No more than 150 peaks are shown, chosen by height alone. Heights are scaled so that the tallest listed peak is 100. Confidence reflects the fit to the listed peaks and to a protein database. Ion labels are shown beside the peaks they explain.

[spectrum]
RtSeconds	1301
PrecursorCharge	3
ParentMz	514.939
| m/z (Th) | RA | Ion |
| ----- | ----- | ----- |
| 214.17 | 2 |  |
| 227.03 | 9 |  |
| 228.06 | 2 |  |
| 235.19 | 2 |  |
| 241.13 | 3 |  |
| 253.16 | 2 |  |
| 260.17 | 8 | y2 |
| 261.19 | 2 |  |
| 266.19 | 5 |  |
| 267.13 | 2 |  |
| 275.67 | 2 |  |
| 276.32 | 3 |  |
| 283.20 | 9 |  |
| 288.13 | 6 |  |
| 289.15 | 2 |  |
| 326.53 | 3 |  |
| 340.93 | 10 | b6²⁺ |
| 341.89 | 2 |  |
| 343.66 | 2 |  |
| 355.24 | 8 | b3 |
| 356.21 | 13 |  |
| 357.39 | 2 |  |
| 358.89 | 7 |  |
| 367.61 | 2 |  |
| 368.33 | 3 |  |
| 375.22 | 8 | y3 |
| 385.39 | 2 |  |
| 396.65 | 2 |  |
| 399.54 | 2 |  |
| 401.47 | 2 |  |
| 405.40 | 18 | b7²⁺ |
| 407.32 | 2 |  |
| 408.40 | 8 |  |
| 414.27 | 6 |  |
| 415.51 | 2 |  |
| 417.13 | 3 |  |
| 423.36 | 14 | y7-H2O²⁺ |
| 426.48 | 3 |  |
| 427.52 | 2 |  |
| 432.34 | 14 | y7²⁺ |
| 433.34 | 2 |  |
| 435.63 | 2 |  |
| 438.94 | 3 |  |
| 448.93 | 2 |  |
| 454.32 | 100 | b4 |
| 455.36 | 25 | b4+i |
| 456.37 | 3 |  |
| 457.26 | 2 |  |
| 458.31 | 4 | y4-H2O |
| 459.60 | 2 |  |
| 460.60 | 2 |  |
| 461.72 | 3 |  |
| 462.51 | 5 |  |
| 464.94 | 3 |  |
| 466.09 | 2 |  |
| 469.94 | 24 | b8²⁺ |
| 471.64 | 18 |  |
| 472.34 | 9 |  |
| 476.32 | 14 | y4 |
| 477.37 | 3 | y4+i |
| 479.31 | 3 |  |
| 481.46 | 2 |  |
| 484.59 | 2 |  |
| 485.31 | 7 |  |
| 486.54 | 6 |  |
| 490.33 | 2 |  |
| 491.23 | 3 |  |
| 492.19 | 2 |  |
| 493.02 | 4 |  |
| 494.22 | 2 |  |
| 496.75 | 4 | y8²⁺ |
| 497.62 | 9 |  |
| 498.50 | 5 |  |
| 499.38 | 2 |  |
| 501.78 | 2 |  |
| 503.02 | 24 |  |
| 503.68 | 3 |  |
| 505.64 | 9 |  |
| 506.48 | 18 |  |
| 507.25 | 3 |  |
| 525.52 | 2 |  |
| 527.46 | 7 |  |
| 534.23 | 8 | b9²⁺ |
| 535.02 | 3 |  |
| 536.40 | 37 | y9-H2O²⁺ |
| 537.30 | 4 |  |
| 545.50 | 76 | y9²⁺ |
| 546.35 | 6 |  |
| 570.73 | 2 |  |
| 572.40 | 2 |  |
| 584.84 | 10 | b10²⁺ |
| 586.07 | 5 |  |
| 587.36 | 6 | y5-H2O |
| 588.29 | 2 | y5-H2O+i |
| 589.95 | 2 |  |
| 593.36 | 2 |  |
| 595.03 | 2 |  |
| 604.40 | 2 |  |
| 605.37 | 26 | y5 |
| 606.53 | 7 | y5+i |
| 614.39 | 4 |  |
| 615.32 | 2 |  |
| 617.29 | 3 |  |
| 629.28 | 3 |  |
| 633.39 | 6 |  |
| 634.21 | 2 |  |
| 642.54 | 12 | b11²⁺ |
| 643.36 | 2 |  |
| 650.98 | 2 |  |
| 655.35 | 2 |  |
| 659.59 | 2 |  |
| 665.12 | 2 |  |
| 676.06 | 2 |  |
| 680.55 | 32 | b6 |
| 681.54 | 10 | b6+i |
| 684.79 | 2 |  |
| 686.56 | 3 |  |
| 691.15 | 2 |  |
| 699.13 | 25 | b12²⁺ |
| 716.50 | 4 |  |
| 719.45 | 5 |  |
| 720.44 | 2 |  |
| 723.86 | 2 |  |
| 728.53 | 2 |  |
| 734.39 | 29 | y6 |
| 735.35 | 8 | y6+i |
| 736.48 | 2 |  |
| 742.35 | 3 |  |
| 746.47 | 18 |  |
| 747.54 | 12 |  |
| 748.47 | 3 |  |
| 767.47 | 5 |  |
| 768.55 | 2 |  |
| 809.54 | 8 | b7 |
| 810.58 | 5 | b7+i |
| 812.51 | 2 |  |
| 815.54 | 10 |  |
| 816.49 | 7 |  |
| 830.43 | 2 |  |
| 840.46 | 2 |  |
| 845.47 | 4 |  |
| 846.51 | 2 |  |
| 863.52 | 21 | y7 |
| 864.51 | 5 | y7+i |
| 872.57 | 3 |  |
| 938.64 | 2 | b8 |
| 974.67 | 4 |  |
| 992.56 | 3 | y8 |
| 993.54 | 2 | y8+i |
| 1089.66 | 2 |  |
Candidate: RVVVPEEEETDIK (high)
Chemical formula: C66H111N17O25
Share of listed intensity explained: 56%
Bonds covered: 10 of 12
Protein: Transcription termination/antitermination protein NusG (nusG, Q06795)
Position in protein: 37-49
Taxon: Bacillus subtilis

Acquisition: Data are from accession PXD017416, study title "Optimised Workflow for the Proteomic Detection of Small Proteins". This sample is of Bacillus subtilis subsp. subtilis str. 168 origin. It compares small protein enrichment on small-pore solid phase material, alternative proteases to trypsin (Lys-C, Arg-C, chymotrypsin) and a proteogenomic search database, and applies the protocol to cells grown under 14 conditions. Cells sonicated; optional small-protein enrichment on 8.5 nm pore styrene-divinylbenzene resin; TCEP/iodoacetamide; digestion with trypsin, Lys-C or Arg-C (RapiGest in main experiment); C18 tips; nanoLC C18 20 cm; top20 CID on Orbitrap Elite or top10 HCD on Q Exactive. Conditions of this sample: strain: 168 trp+; material: cells (intracellular proteins); extract: Lys-C digest; method: LTQ Orbitrap Elite, CID. Proteolytic enzyme: trypsin. Fragmentation was done with CID. MS2 resolution: low (0.5 m/z tolerance).